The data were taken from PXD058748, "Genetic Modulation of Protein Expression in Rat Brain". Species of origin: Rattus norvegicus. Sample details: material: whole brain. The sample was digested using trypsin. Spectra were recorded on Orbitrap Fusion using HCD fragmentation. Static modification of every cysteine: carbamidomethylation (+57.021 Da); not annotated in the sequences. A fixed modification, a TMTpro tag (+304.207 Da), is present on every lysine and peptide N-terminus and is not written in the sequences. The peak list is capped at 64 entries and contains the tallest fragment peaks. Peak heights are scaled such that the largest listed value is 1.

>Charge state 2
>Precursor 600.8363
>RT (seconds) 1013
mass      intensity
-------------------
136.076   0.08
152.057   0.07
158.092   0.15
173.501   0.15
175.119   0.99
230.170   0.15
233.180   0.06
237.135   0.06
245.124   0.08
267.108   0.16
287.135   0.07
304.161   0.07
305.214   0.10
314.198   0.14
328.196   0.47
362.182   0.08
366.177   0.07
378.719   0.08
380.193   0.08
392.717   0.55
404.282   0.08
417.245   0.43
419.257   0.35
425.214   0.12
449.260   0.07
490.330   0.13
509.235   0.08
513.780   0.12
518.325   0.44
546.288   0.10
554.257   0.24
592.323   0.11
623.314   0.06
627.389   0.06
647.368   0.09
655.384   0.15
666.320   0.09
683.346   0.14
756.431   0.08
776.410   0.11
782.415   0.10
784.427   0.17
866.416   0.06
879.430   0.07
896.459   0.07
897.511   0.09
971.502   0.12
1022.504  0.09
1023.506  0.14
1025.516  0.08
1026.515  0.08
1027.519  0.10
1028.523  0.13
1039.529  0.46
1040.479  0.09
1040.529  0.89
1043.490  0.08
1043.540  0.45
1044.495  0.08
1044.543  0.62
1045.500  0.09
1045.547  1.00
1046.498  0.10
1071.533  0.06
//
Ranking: {"NVHELER": "very high, 99%"}
Calculated monoisotopic mass: 1199.6583 Da; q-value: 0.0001; Observed mass: 1199.658 Da
Annotated peaks: y1-NH3 at 158.092 | y1 at 175.119 | y2-NH3 at 287.135 | y2 at 304.161 | whole tag at 305.214 | int. HEL-H2O at 362.182 | int. VHE at 366.177 | int. HEL at 380.193 | b4++ at 392.717 | y3 at 417.245 | b1 at 419.257 | b5++ at 449.260 | a2 at 490.330 | int. HELE at 509.235 | b6++ at 513.780 | b2 at 518.325 | y4 at 546.288 | precursor-NH3++ at 592.323 | a3 at 627.389 | b3 at 655.384 | y5-NH3 at 666.320 | y5 at 683.346 | a4 at 756.431 | y6 at 782.415 | b4 at 784.427 | b5 at 897.511